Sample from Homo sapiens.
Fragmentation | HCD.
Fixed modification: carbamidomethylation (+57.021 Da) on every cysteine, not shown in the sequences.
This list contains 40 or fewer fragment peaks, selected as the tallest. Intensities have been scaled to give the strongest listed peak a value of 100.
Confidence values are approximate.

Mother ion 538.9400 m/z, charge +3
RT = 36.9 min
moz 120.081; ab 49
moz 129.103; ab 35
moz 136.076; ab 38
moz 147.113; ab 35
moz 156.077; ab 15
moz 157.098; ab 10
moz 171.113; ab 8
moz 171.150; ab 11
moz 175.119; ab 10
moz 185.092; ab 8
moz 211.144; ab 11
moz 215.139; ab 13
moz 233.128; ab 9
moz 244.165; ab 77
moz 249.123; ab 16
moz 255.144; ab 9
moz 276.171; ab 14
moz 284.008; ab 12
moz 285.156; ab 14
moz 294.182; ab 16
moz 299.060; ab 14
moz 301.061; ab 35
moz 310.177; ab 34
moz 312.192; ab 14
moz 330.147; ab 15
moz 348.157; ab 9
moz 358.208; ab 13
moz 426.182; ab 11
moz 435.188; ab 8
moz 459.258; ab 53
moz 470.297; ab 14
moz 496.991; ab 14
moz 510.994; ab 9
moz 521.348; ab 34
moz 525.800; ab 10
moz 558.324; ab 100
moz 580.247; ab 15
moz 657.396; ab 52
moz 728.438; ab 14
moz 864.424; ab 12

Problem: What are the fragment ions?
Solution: 129.103 y1-H2O, 136.076 imm. Y, 147.113 y1, 157.098 a2, 171.113 internal-AV, 185.092 b2, 244.165 y2, 330.147 b3-H2O, 348.157 b3, 358.208 y3, 435.188 b4, 459.258 y4, 558.324 y5, 580.247 b5-H2O, 657.396 y6, 728.438 y7

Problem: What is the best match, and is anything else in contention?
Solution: SPYSYSTTAVVTNPK, probability 99%

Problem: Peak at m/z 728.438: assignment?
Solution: The ion y7 gives the peak at m/z 728.438; it corresponds to the last 7 residues (AVVTNPK), charge 1+.

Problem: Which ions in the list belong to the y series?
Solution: y1, y2, y3, y4, y5, y6 and y7.

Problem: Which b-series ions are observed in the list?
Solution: b2, b3 and b4.